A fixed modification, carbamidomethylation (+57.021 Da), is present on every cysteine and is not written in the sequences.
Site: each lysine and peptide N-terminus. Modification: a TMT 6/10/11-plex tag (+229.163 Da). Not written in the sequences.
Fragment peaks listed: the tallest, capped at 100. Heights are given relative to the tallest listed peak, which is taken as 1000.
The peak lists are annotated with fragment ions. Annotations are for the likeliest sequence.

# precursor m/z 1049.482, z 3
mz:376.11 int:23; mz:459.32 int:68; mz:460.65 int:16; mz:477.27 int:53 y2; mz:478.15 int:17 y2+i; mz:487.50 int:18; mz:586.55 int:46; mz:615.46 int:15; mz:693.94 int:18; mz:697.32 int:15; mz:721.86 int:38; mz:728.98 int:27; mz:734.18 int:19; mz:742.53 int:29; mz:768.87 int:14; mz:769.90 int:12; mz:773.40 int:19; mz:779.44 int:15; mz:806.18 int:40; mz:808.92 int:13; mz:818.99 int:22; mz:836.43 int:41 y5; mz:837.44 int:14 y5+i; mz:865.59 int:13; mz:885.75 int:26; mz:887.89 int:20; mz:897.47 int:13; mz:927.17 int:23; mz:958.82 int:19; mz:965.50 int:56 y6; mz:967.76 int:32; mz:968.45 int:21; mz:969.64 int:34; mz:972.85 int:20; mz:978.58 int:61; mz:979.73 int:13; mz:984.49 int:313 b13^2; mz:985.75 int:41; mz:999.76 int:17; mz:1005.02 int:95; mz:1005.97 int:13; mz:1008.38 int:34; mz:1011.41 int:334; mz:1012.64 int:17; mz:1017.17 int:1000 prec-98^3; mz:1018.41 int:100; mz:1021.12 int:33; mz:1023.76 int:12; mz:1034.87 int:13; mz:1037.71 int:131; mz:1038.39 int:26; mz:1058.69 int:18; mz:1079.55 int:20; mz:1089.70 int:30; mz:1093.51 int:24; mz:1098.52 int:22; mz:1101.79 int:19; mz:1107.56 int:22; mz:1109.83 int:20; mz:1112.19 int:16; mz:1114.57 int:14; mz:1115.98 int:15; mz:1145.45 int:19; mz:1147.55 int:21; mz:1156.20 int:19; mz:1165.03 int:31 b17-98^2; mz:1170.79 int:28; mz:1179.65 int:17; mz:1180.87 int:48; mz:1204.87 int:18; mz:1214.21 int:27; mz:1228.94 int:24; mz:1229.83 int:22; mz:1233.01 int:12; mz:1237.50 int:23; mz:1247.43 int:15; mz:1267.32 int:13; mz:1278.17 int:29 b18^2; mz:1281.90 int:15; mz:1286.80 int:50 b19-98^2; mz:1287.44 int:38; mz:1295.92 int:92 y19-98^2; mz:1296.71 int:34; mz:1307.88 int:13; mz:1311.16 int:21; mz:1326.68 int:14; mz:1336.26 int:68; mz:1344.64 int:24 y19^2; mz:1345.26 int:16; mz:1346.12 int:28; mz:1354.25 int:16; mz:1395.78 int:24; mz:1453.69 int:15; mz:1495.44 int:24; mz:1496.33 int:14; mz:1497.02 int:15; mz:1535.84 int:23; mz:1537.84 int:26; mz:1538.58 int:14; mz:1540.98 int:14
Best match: NDGVKESS[Phospho]ES[Phospho]TNTTIEDEDTK
Est. probability: 0.20
Other contenders: NDGVKES[Phospho]SES[Phospho]TNTTIEDEDTK (prob. 0.20); NDGVKESS[Phospho]EST[Phospho]NTTIEDEDTK (prob. 0.10); NDGVKES[Phospho]SEST[Phospho]NTTIEDEDTK (prob. 0.10)
The doubt is over which residue is modified.

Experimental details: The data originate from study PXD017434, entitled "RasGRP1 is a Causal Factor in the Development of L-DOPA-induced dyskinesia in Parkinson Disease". The biological source of the sample is Mus musculus. The sample: material: striatum; treatment: L-DOPA; extract: phosphopeptide enrichment (Fe-NTA). Digest: trypsin. Spectra were acquired by CID fragmentation; the instrument was Orbitrap Fusion. Fragment masses are of low resolution, good to about 0.5 m/z.